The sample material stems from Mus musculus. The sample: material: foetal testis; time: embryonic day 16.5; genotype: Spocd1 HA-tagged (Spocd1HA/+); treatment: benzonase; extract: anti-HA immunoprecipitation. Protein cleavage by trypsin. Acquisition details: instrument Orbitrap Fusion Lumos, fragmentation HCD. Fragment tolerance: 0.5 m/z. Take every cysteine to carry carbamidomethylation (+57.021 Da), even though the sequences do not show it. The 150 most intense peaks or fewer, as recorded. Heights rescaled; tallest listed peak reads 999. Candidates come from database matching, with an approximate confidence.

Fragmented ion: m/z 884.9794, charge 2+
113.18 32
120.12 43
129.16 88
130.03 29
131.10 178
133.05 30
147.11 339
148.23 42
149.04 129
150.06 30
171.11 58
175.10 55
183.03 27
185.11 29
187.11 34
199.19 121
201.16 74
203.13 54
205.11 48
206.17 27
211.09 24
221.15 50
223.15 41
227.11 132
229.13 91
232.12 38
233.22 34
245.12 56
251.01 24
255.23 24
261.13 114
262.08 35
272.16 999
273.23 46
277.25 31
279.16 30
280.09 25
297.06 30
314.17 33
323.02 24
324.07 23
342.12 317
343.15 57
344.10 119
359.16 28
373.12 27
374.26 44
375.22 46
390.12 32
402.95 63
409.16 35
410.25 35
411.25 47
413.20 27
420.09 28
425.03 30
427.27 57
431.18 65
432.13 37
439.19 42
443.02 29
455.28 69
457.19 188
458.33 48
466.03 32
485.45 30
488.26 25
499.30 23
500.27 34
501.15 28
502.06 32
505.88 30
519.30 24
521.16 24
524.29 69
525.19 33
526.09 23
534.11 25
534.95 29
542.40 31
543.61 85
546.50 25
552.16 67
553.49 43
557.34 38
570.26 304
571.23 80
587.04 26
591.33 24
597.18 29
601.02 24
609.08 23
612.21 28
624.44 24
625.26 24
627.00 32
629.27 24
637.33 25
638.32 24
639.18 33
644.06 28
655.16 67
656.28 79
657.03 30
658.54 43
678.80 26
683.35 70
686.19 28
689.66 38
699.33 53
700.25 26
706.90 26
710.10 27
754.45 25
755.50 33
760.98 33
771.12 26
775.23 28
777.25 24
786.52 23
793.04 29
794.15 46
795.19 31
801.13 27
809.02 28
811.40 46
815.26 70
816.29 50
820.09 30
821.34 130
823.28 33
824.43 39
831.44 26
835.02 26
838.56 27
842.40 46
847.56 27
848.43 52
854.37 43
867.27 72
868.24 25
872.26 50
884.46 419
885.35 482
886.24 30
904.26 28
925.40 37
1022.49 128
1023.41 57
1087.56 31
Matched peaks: 175.10 (y1+); 272.16 (y2+); 500.27 (y4+); 656.28 (y6+); 842.40 (y8+); 543.61 (y10++); 227.11 (b2+); 342.12 (b3+); 455.28 (b4+); 570.26 (b5+); 683.35 (b6+); 824.43 (y8-H2O+); 199.19 (a2+); 314.17 (a3+); 427.27 (a4+); 571.23 (b5+ iso1)
Top hit: ILDIDIPM(+15.99)SVGVIDPR, very high
Formula: C78H133N19O25S
Error: +0.1 ppm
Share of listed intensity explained: 27%
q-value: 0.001
Source protein: Alpha-globin transcription factor CP2 (Tfcp2, Q9ERA0)
Residues: 149-164
Protein's organism: Mus musculus
Neutral mass: 1767.944 Da
Order taken from the database: P7-M8, S9-V10, G11-V12, I13-D14